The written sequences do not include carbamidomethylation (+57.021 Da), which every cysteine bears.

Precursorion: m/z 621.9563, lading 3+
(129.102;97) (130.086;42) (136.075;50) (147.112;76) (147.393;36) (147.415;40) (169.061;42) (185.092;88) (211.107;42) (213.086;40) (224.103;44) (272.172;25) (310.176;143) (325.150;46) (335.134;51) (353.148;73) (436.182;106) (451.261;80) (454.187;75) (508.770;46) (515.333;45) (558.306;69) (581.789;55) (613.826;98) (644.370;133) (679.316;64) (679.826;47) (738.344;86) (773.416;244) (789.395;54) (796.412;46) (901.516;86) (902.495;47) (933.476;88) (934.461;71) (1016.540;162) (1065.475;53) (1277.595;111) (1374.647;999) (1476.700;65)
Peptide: EGTTTPDTQHNLCVYK 0.99
Mods: only the fixed ones | Theoretical neutral mass: 1862.8469 Da | Precursor mass error: +0.1 ppm | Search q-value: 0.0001 | Neutral mass: 1862.847 Da | Stretches of unproven order: E1-T4, T8-Q9, N11-V14
Ion assignments:
m/z 1374.647: y11
m/z 310.176: y2
m/z 1277.595: y10
m/z 129.102: y1-H2O
m/z 933.476: y7
m/z 185.092: internal-PD-CO
m/z 738.344: y12^2
m/z 147.112: y1
m/z 679.316: y11-NH3^2
m/z 581.789: y9^2
m/z 136.075: Imm-Y
m/z 796.412: y6
m/z 169.061: b2-H2O
m/z 130.086: y1-NH3
m/z 213.086: internal-PD

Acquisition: The study covers Spodoptera frugiperda and Trichoplusia ni. The proteins had been digested by trypsin. Fragments with a clear isotope pattern were recalculated as singly charged ions.